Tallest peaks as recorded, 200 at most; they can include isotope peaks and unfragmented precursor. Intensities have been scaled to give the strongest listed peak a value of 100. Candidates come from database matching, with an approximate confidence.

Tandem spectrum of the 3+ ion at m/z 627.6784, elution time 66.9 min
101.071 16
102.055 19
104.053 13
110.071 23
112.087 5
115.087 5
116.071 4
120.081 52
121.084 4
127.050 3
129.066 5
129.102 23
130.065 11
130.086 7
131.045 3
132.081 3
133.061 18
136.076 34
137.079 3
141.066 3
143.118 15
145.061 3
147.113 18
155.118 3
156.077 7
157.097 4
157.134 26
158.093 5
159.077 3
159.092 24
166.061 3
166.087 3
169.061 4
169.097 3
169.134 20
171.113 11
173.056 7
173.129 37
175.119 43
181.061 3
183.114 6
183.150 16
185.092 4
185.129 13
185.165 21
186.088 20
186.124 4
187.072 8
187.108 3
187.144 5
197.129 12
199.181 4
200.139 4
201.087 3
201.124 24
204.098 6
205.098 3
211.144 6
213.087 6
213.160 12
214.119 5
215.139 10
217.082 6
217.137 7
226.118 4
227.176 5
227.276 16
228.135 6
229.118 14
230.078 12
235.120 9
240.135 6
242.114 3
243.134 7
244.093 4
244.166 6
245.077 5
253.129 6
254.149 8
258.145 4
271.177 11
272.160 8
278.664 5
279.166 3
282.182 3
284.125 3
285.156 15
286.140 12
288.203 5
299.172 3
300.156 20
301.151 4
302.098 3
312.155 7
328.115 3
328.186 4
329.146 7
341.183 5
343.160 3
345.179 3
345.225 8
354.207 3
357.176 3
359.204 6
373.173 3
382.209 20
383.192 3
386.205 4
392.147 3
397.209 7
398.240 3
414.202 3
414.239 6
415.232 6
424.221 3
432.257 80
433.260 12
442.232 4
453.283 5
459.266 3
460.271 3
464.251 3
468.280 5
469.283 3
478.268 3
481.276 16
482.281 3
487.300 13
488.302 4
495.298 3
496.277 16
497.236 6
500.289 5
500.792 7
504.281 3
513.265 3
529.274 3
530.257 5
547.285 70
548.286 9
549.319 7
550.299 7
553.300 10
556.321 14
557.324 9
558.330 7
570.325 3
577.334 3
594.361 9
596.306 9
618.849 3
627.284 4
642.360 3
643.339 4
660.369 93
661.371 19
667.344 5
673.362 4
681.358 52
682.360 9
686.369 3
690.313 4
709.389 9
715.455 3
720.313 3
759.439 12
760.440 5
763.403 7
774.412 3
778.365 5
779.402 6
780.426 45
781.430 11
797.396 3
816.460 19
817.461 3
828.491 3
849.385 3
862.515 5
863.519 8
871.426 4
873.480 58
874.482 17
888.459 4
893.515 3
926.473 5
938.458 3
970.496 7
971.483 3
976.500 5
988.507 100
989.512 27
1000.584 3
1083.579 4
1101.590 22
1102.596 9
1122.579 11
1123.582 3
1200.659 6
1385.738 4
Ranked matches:
1. LADPVGQVIDGGVLDSGLR | almost certain
Formula: C81H137N23O28; Monoisotopic mass: 1880.0003 Da; Error: +6.9 ppm; Matched intensity: 64%; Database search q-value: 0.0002; Measured neutral mass: 1880.013 Da
Fragment annotation: 175.119 y1 | 288.203 y2 | 345.225 y3 | 432.257 y4 | 547.285 y5 | 660.369 y6 | 759.439 y7 | 816.460 y8 | 873.480 y9 | 988.507 y10 | 1101.590 y11 | 1200.659 y12 | 1385.738 y14 | 185.129 b2 | 300.156 b3 | 397.209 b4 | 496.277 b5 | 553.300 b6 | 681.358 b7 | 780.426 b8 | 893.515 b9 | 1122.579 b12 | 158.093 y1-17 | 271.177 y2-17 | 415.232 y4-17 | 529.274 y5-18 | 530.257 y5-17 | 642.360 y6-18 | 643.339 y6-17 | 970.496 y10-18 | 971.483 y10-17 | 1083.579 y11-18 | 478.268 b5-18 | 763.403 b8-17 | 157.134 a2 | 272.160 a3 | 468.280 a5 | 127.050 SG-18 internal | 129.102 VG-28 internal | 143.118 GL-28 internal | 145.061 SG internal | 157.097 VG internal | 159.077 AD-28 internal | 169.134 PV-28 internal | 171.113 GL internal | 173.056 DG internal | 185.092 DP-28 internal | 185.165 VI-28 internal | 186.088 GQ internal | 187.072 AD internal | 197.129 PV internal | 200.139 QV-28 internal | 201.124 ID-28 internal | 213.087 DP internal | 213.160 VI internal | 214.119 GGV internal | 228.135 QV internal | 229.118 ID internal | 230.078 DGG internal | 240.135 SGL-18 internal | 254.149 PVG internal | 258.145 SGL internal | 284.125 ADP internal | 285.156 VGQ internal | 286.140 IDG internal | 312.155 DPV internal | 328.186 VID internal | 329.146 DGGV internal | 343.160 IDGG internal | 373.173 LDSG internal | 382.209 PVGQ internal | 383.192 ADPV internal | 398.240 GQVI internal | 481.276 PVGQV internal | 594.361 PVGQVI internal | 101.071 immonium Q | 112.087 immonium R-17 | 433.260 y4 M+1 | 469.283 a5 M+1 | 482.281 PVGQV internal M+1 | 548.286 y5 M+1 | 661.371 y6 M+1 | 682.360 b7 M+1 | 760.440 y7 M+1 | 781.430 b8 M+1 | 817.461 y8 M+1 | 874.482 y9 M+1 | 989.512 y10 M+1 | 1102.596 y11 M+1 | 1123.582 b12 M+1

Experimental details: For digestion, trypsin was used. Frag. method: HCD.